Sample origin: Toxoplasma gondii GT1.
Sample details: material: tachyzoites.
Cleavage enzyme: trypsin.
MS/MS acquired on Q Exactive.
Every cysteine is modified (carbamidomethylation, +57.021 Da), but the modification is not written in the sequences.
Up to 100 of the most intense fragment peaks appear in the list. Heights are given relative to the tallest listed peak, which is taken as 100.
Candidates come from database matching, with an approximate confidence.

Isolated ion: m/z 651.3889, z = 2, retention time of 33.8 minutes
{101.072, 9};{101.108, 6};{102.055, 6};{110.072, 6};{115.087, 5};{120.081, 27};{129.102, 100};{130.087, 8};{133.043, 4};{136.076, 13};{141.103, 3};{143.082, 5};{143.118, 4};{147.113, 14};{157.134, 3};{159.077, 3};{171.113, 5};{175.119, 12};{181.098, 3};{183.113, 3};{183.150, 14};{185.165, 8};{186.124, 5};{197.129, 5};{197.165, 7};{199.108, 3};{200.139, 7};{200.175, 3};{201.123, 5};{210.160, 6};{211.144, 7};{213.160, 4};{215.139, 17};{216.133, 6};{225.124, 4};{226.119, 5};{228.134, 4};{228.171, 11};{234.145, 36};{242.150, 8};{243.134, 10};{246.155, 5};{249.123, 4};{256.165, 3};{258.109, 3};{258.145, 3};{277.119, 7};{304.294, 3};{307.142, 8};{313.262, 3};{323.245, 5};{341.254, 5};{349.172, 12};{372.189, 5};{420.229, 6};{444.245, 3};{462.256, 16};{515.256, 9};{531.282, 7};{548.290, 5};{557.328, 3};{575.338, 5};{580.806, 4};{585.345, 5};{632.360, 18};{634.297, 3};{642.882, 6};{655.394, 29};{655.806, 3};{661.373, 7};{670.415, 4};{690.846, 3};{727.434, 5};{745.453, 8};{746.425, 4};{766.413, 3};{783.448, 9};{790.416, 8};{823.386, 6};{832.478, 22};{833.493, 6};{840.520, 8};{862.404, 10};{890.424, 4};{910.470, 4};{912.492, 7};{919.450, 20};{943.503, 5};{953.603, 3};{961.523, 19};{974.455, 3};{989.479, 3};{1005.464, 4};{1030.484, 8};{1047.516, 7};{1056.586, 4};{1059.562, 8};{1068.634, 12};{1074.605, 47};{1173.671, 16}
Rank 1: KVLESLGILDSK
Confidence in the match: very high
Modifications: none
Chemical formula: C58H104N14O19
Calculated monoisotopic mass: 1300.7602 Da
Mass error: +2.3 ppm
Backbone bonds with an ion: 11 of 11
Protein match: Microneme protein 21 (TGRH88_042550, A0A7J6K0L7)
Residues: 61-72
Protein's organism: Toxoplasma gondii
Neutral mass: 1300.763 Da
Fragment annotation: 101.108 (a1+); 102.055 (Imm-E); 129.102 (y1-H2O+); 130.087 (y1-NH3+); 147.113 (y1+); 200.175 (a2+); 210.160 (b2-H2O+); 211.144 (b2-NH3+); 216.133 (y2-H2O+); 228.171 (b2+); 234.145 (y2+); 258.145 (int(SLG)); 313.262 (a3+); 323.245 (b3-H2O+); 341.254 (b3+); 349.172 (y3+); 444.245 (y4-H2O+); 462.256 (y4+); 557.328 (b5+); 575.338 (y5+); 632.360 (y6+); 642.882 (prec-NH3++); 670.415 (b6+); 727.434 (b7+); 745.453 (y7+); 832.478 (y8+); 840.520 (b8+); 943.503 (y9-H2O+); 953.603 (b9+); 961.523 (y9+); 1056.586 (y10-H2O+); 1068.634 (b10+); 1074.605 (y10+); 1173.671 (y11+)